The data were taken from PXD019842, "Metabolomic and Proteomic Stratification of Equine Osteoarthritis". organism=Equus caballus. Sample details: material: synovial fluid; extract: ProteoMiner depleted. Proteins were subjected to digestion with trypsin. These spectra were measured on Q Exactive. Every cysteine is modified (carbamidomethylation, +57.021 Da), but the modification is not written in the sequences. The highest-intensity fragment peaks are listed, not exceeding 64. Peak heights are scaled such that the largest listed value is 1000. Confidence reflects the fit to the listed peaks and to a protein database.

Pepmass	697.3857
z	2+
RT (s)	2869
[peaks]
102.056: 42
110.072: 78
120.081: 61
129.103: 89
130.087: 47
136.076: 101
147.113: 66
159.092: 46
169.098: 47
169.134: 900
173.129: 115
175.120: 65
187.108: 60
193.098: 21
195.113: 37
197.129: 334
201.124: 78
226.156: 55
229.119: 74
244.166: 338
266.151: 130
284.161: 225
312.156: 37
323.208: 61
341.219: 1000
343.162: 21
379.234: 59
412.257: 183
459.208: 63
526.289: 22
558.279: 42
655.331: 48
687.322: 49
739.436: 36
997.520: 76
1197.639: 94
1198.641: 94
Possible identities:
* PVSIEEVEVAPPK (99%)
Formula: C63H104N14O21
Calculated monoisotopic mass: 1392.7500 Da
Share of listed intensity explained: 89%
Bond coverage: 9 of 12
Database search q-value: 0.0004
Observed mass: 1392.757 Da
Annotation: 147.113 is y1, 244.166 is y2, 341.219 is y3, 412.257 is y4, 739.436 is y7, 997.520 is y9, 1197.639 is y11, 197.129 is b2, 284.161 is b3, 526.289 is b5, 655.331 is b6, 129.103 is y1-18, 130.087 is y1-17, 226.156 is y2-18, 323.208 is y3-18, 266.151 is b3-18, 379.234 is b4-18, 169.134 is a2, 169.098 is int. AP, 173.129 is int. SI-28, 187.108 is int. VS, 195.113 is int. PP, 201.124 is int. SI, 229.119 is int. EV, 459.208 is int. SIEE, 102.056 is E immonium, 1198.641 is y11 13C